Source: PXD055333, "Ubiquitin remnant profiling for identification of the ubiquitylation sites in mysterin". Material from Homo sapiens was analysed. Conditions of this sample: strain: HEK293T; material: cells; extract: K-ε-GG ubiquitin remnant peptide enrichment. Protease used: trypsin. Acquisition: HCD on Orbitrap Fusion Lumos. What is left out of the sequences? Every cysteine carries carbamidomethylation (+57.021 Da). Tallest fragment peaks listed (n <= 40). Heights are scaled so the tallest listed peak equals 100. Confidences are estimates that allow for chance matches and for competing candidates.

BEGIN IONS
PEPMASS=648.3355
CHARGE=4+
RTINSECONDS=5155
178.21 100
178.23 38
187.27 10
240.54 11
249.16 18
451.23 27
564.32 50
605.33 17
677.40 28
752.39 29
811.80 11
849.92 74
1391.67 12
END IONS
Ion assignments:
y13++ 849.92
b5+ 564.32
y5+ 752.39
b6+ 677.40
b4+ 451.23
y4+ 605.33
First choice: IHEAIIQSPPIDYFDVFK[GG]ESK
Confidence: 80%
Also possible: IHEAIIQSPPIDYFDVFKESK[GG] (5%)
Neutral mass: 2589.313 Da